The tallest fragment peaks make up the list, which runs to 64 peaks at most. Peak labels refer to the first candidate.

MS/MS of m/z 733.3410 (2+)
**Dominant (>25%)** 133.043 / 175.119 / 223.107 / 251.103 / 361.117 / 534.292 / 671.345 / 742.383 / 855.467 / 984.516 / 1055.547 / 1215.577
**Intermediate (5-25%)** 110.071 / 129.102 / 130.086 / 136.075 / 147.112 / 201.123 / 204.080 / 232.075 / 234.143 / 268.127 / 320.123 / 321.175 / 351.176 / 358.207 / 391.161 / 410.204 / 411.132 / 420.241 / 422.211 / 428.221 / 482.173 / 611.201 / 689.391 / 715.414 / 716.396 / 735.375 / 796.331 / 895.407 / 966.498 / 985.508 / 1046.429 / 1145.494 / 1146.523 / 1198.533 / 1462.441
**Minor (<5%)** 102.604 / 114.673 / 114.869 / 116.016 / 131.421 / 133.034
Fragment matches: 147.112 (y1), 234.143 (y2), 321.175 (y3), 420.241 (y4), 534.292 (y5), 671.345 (y6), 742.383 (y7), 855.467 (y8), 984.516 (y9), 1055.547 (y10), 1215.577 (y11), 251.103 (b2), 411.132 (b3), 482.173 (b4), 611.201 (b5), 1046.429 (b9), 1145.494 (b10), 129.102 (y1-18), 130.086 (y1-17), 966.498 (y9-18), 1198.533 (y11-17), 223.107 (a2), 204.080 (internal-C(cam)A-28), 232.075 (internal-C(cam)A), 351.176 (internal-HNV), 361.117 (internal-C(cam)AE), 422.211 (internal-AHNV), 110.071 (imm. H), 133.043 (imm. C(cam)), 136.075 (imm. Y)
ID: SYC(cam)AEIAHNVSSK
How sure: almost certain
Modifications: carbamidomethylation on C3
Chemical formula: C61H96N18O22S
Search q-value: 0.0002

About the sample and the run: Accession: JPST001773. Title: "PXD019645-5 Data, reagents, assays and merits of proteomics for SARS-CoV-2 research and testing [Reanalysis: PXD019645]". The protease used was trypsin. The mass spectrometer was Orbitrap Fusion Lumos.